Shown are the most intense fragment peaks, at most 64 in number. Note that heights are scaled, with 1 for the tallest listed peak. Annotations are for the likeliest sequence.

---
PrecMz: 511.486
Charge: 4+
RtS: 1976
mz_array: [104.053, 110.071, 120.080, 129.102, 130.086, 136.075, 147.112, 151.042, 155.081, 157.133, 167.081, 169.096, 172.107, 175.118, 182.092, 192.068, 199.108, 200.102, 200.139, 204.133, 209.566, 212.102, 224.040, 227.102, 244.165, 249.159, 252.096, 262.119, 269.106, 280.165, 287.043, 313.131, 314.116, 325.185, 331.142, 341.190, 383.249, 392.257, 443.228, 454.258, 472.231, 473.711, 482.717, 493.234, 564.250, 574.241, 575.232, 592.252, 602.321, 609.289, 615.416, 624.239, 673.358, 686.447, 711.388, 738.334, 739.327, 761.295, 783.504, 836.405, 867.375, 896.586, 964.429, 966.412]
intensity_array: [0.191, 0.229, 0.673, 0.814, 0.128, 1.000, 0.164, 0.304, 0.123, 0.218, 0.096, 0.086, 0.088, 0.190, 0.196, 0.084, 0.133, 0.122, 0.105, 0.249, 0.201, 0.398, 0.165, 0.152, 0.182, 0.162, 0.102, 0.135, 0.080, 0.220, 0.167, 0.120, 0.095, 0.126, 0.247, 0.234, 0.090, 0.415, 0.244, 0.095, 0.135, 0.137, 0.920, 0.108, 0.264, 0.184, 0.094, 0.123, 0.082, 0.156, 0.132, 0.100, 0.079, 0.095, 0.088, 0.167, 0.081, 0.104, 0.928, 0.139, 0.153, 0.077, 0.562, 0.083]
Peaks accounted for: 147.11 [y1 +K], 204.13 [y2 +G], 341.19 [y3 +H], 472.23 [y4 +M], 609.29 [y5 +H], 738.33 [y6 +E], 867.38 [y7 +E], 964.43 [y8 +P], 482.72 [y8++], 564.25 [y9++ +Y], 200.10 [b2 +QA], 331.14 [b3 +M], 592.25 [b5 +FN], 129.10 [y1-H2O], 130.09 [y1-NH3], 473.71 [y8-H2O++], 182.09 [b2-H2O], 313.13 [b3-H2O], 314.12 [b3-NH3], 574.24 [b5-H2O], 172.11 [a2], 199.11 [PE-CO internal], 212.10 [NP internal], 227.10 [PE internal], 262.12 [FN internal], 269.11 [HM internal], 325.19 [PNL internal], 624.24 [PEEHM internal], 761.30 [PEEHMH internal], 104.05 [M immonium], 110.07 [H immonium], 120.08 [F immonium], 136.08 [Y immonium]
Peptide: QAMFNPNLYPEEHMHGK (0.99)
Elemental formula: C90H131N25O26S2
Theoretical neutral mass: 2041.9139 Da
Explained intensity: 62%
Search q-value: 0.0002
Measured neutral mass: 2041.915 Da
Residues whose order the peaks leave open: Q1-A2, F4-N5, P6-L8

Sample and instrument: The peptides come from proteins digested with trypsin. The mass spectrometer was Q Exactive HF.